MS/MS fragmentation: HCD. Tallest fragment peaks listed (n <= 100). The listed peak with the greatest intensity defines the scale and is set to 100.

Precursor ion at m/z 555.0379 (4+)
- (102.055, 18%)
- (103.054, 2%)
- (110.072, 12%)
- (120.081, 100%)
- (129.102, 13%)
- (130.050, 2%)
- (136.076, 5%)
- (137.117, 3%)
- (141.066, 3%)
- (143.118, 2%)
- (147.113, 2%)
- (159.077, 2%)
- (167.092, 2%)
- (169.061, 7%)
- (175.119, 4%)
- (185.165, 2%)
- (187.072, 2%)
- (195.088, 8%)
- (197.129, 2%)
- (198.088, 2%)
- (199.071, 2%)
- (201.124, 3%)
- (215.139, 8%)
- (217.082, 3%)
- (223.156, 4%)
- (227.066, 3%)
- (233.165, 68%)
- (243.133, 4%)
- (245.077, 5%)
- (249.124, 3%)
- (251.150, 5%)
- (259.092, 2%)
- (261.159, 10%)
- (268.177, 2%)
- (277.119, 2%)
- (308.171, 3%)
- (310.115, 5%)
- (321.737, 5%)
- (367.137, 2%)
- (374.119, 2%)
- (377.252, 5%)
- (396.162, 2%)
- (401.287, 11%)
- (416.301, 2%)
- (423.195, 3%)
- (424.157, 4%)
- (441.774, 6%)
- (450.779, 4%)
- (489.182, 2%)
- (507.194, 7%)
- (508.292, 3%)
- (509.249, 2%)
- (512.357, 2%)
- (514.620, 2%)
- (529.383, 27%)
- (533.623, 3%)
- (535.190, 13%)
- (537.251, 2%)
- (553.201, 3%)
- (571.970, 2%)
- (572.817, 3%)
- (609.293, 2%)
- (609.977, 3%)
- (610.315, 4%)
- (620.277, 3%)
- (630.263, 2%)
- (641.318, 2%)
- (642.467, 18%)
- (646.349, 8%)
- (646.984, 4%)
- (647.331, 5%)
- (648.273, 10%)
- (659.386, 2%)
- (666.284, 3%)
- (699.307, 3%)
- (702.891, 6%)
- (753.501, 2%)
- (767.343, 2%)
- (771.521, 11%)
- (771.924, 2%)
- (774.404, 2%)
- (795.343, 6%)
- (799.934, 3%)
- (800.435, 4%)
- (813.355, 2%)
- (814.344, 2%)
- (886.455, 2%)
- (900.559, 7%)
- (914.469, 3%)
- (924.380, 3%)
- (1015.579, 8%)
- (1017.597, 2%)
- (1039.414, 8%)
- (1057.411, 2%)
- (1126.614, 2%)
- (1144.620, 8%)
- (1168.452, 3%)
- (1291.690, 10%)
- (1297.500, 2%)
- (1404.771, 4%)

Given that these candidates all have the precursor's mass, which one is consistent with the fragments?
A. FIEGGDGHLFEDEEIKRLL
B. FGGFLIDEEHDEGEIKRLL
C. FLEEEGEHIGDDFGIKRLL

A (FIEGGDGHLFEDEEIKRLL).

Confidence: near certain, 99%
Peak labels:
mz,ion
401.287,y(3)
529.383,y(4)
642.467,y(5)
321.737,y(5)++
900.559,y(7)
450.779,y(7)++
1015.579,y(8)
508.292,y(8)++
1144.620,y(9)
572.817,y(9)++
1291.690,y(10)
646.349,y(10)++
1404.771,y(11)
702.891,y(11)++
514.620,y(12)+++
799.934,y(13)++
533.623,y(13)+++
571.970,y(14)+++
914.469,y(16)++
609.977,y(16)+++
261.159,b(2)
813.355,b(8)
537.251,b(10)++
512.357,y(4)-NH3
753.501,y(6)-H2O
377.252,y(6)-H2O++
441.774,y(7)-H2O++
1126.614,y(9)-H2O
795.343,b(8)-H2O
233.165,a(2)
159.077,EG-CO internal
167.092,GH-CO internal
169.061,EG-H2O internal
187.072,EG internal
195.088,GH internal
215.139,IE-CO internal
217.082,ED-CO internal
223.156,HL-CO internal
227.066,ED-H2O internal
243.133,IE internal
245.077,ED internal
249.124,FE-CO internal
251.150,HL internal
259.092,EE internal
277.119,FE internal
308.171,GHL internal
310.115,DGH internal
367.137,GDGH internal
374.119,EDE internal
102.055,imm E
110.072,imm H
120.081,imm F
610.315,y(16)+++ 13C
800.435,y(13)++ 13C